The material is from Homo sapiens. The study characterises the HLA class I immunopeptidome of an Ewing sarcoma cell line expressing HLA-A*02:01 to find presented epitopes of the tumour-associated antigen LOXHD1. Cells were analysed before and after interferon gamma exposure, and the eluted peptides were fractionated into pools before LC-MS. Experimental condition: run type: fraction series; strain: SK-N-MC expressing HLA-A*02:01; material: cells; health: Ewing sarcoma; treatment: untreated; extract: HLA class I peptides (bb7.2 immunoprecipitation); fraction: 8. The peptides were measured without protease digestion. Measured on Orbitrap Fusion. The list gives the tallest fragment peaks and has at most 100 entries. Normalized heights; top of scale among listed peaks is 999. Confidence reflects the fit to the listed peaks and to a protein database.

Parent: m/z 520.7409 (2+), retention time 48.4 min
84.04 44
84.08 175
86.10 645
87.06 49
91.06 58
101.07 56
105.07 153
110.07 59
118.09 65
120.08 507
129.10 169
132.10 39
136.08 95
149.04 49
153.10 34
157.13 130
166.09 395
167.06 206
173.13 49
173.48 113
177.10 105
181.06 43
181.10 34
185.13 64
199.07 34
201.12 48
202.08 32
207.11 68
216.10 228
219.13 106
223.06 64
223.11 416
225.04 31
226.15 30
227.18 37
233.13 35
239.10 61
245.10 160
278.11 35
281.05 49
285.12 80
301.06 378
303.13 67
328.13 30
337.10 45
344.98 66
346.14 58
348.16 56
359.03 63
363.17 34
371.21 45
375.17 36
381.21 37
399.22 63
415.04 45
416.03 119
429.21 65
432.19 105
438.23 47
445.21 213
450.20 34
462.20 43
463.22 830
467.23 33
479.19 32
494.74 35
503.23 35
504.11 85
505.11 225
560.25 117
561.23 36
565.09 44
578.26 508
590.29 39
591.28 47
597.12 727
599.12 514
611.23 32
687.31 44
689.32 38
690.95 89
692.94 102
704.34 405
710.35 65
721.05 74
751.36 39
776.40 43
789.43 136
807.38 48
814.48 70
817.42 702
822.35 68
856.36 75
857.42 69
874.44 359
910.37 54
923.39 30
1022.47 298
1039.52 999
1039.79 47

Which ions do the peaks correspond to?
118.09: y1 +V
219.13: y2 +T
463.22: y4 +PM[+15.9949]
591.28: y5 +Q
216.10: b2 +SQ
303.13: b3 +S
450.20: b4 +F
578.26: b5 +Q
822.35: b7 +PM[+15.9949]
923.39: b8 +T
201.12: y2-H2O
348.16: y3-H2O
399.22: y4-CH4SO
445.21: y4-H2O
807.38: y7-H2O
199.07: b2-NH3
285.12: b3-H2O
432.19: b4-H2O
560.25: b5-H2O
561.23: b5-NH3
328.13: int(PM[+15.9949]T-H2O)
346.14: int(PM[+15.9949]T)
363.17: int(QSF)
84.04: imm. Q-NH3
101.07: imm. Q
120.08: imm. F

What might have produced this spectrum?
SQSFQPM[+15.9949]TV
Assignment confidence: 99%

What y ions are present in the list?
y1, y2, y4 and y5.